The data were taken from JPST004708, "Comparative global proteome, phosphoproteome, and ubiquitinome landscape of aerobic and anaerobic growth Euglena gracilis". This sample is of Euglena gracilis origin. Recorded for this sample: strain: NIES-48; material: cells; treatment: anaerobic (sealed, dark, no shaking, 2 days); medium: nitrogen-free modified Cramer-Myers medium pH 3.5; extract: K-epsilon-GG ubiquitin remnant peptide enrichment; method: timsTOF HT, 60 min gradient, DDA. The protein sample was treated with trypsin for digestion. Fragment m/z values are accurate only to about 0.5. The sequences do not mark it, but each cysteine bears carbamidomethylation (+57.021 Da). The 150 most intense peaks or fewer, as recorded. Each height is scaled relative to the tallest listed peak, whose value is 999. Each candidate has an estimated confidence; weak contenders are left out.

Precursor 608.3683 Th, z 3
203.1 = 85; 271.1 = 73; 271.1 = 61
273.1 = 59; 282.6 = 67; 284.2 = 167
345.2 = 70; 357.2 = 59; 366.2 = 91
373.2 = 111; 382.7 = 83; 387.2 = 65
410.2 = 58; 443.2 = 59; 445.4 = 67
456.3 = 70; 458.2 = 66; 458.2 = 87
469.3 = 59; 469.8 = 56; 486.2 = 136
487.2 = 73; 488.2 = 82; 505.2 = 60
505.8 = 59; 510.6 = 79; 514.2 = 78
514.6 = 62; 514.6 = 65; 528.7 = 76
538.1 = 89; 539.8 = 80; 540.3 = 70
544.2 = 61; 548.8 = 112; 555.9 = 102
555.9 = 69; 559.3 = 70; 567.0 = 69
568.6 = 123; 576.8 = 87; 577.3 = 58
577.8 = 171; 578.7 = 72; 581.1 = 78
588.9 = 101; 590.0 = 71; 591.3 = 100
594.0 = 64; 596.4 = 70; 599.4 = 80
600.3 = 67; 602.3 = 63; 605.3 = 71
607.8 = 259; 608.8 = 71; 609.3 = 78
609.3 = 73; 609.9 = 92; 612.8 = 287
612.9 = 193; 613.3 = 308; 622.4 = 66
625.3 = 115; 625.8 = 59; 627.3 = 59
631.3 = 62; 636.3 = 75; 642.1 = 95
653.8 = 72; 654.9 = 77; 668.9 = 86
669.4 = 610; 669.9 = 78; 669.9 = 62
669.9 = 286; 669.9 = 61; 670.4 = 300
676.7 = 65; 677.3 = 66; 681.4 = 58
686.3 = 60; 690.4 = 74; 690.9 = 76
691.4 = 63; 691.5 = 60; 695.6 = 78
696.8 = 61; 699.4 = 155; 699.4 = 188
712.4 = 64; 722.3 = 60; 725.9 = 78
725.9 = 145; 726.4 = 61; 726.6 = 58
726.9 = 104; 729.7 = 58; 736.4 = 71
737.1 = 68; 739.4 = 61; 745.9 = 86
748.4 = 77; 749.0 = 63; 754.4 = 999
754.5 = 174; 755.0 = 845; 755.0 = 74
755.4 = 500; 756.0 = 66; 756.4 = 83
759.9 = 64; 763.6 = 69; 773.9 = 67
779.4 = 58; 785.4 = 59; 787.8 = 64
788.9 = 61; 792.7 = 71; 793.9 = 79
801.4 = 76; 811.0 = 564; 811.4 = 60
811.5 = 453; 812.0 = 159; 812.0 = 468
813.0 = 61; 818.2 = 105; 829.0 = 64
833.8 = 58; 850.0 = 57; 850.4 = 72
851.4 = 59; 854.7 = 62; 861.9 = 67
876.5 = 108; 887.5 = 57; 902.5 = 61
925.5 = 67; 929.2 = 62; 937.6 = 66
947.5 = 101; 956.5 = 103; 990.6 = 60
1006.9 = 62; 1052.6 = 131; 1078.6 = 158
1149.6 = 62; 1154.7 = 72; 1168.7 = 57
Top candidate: AMIGLIAGGGRIEKPVLK - confident, 99%
PTMs: none; Chemical formula: C82H147N23O21S; Monoisotopic mass: 1822.0863 Da; Mass error: -1.7 ppm; Explained intensity: 25%; Backbone bonds with an ion: 10 of 17; From protein: 60S large subunit ribosomal protein uL2 (A0A7L5NWP8); Neutral mass: 1822.083 Da; Residues whose order the peaks leave open: G9-I12, E13-K14, P15-K18
Assignments: 456.3 -> y4; 548.8 -> y10^2; 577.8 -> y11^2; 613.3 -> y12^2; 669.4 -> y13^2; 725.9 -> y14^2; 754.4 -> y15^2; 811.0 -> y16^2; 876.5 -> y17^2; 203.1 -> b2; 373.2 -> b4; 486.2 -> b5; 599.4 -> b6; 670.4 -> b7; 555.9 -> b12^2; 458.2 -> a5; 699.4 -> a8